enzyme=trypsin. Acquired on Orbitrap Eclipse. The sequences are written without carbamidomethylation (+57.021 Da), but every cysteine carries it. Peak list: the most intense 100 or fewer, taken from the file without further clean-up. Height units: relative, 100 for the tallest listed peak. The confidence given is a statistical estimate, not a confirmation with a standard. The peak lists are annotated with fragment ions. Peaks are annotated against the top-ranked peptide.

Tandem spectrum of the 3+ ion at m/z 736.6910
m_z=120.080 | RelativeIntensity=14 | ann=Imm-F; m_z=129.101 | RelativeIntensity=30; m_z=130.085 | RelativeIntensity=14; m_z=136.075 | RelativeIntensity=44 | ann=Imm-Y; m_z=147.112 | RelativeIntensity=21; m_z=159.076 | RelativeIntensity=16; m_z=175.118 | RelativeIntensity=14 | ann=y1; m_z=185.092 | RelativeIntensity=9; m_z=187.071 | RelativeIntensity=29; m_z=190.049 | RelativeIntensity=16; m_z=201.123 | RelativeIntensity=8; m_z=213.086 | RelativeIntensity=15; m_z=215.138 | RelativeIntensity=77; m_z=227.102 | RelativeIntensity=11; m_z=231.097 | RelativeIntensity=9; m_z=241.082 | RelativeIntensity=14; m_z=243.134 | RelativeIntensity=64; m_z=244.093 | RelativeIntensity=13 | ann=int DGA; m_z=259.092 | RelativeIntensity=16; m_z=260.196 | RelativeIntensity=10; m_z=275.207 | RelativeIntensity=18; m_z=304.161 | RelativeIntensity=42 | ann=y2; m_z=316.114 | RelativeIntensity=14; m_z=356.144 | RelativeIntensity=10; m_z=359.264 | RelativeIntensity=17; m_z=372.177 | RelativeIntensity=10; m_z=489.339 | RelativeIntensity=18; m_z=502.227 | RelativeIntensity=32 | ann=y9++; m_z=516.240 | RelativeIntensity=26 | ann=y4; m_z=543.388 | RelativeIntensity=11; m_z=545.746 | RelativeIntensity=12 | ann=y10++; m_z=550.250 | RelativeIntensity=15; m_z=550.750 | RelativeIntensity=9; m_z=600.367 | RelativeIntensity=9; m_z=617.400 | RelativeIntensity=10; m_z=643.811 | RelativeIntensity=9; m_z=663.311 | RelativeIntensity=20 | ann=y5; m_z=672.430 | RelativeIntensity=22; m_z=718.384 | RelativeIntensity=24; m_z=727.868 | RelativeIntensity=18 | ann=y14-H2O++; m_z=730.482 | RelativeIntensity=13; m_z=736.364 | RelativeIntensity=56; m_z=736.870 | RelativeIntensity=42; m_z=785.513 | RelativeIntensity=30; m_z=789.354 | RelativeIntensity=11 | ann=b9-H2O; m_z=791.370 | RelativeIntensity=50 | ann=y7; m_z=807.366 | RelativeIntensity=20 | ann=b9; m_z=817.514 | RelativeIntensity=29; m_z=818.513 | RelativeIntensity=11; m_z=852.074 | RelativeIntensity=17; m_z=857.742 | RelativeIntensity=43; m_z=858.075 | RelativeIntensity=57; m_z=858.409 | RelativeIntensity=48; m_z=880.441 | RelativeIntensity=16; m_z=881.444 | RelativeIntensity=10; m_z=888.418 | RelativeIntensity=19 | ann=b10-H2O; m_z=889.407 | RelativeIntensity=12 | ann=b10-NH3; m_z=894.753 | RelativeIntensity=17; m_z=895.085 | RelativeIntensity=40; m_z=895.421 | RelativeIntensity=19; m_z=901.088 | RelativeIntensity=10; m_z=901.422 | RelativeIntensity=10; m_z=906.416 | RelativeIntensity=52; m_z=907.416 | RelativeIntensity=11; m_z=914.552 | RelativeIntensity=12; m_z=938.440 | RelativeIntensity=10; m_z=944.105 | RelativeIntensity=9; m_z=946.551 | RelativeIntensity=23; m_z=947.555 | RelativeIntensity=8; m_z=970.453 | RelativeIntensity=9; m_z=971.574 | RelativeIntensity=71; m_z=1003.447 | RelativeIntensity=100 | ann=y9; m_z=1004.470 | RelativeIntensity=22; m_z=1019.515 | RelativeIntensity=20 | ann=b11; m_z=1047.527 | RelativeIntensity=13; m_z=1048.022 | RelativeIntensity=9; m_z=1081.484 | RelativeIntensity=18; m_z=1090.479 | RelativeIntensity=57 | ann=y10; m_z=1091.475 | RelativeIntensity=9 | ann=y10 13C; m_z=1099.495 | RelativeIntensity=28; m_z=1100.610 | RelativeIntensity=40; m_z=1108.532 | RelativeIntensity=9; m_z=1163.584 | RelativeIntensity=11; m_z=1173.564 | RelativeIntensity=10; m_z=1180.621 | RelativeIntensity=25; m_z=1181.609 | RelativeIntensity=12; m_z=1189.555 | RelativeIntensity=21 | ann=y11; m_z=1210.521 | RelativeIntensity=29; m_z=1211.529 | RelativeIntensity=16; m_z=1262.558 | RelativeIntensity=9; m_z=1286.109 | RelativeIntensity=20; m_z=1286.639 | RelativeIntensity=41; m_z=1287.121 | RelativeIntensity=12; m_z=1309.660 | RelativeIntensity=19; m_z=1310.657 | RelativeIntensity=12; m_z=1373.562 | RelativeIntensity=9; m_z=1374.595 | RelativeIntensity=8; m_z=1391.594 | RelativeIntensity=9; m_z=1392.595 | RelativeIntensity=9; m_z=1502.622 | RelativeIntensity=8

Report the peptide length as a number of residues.
Residue count: 22.

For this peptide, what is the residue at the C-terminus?
Arginine (R)

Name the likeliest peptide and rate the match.
#1 AAGQSYTGAVLVSPDGAFPDER, 99%

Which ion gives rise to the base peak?
m/z 1003.447 represents y9, namely the last 9 residues (PDGAFPDER), charge 1+.